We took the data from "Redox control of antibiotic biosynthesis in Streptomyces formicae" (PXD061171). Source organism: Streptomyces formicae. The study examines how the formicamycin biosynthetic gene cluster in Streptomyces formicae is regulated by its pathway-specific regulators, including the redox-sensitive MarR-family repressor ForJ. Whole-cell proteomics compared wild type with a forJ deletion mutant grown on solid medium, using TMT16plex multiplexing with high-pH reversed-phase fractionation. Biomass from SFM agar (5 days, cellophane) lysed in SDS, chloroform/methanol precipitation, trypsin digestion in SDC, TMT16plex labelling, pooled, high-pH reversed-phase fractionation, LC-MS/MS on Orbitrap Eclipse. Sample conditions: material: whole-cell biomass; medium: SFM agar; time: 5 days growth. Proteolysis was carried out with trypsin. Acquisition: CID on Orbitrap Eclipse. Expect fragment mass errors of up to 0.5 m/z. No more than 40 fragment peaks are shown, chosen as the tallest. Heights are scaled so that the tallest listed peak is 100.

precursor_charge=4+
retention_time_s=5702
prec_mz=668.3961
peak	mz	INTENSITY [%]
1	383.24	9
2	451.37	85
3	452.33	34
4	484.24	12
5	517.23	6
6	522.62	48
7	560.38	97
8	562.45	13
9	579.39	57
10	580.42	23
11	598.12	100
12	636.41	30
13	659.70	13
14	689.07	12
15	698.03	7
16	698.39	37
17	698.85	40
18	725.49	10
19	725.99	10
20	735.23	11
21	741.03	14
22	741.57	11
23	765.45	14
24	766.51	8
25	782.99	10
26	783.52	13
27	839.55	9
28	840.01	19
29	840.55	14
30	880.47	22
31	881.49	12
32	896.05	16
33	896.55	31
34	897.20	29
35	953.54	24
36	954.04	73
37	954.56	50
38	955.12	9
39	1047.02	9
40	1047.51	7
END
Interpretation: [TMTpro]-ALATQLDK[TMTpro]DLLDWQK[TMTpro]
Certainty: high, 99%
Modifications: a TMTpro tag on the N-terminus, a TMTpro tag on K8 and a TMTpro tag on K15 | Molecular formula: C103[13C]21H203N23[15N]6O34 | Theoretical neutral mass: 2669.5574 Da | Bonds covered: 8 of 14 | Protein match: Ferrous iron transport periplasmic protein EfeO, contains peptidase-M75 domain and (Frequently) cupredoxin-like domain (KY5_2273, A0A291Q6D4) | Protein positions: 245-259 | Protein's organism: Streptomyces formicae
Fragment ions: 383.24 -> y3^2+ | 451.37 -> y1 | 452.33 -> y1 isotope | 560.38 -> b3 | 562.45 -> y2-NH3 | 579.39 -> y2 | 580.42 -> y2 isotope | 725.49 -> b8^2+ | 765.45 -> y3 | 766.51 -> y3 isotope | 782.99 -> b9^2+ | 839.55 -> b10^2+ | 880.47 -> y4 | 881.49 -> y4 isotope | 896.05 -> b11^2+ | 954.04 -> b12^2+ | 1047.02 -> b13^2+ or y12-H2O^2+